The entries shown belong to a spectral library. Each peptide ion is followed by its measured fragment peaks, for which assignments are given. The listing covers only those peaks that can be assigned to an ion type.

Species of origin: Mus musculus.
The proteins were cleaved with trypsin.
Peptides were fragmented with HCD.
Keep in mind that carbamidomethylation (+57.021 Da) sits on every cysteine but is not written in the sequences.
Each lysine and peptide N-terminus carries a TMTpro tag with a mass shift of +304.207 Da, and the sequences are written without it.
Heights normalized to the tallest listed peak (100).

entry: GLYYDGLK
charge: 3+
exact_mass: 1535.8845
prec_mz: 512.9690
moz: [136.076, 145.061, 173.056, 279.098, 282.707, 286.140, 305.214, 336.120, 362.237, 447.326, 450.263, 451.321, 475.321, 564.406, 610.390, 621.427, 638.383, 718.444, 719.428, 736.454, 773.454, 801.449, 881.508, 899.519, 916.476, 945.503, 973.497]
i: [100, 4, 2, 4, 3, 1, 2, 2, 6, 5, 2, 71, 33, 13, 11, 12, 76, 4, 1, 28, 5, 17, 1, 3, 2, 3, 19]
annotation: ["imm. Y", "int(DG-CO)", "int(DG)", "int(YD)", "y2++", "int(DGL)", "intact tag", "int(YDG)", "b1", "a2", "y5++", "y1", "b2", "y2", "a3", "y3", "b3", "y4-H2O", "y4-NH3", "y4", "a4", "b4", "y5-H2O", "y5", "b5", "a6", "b6"]
How sure: almost certain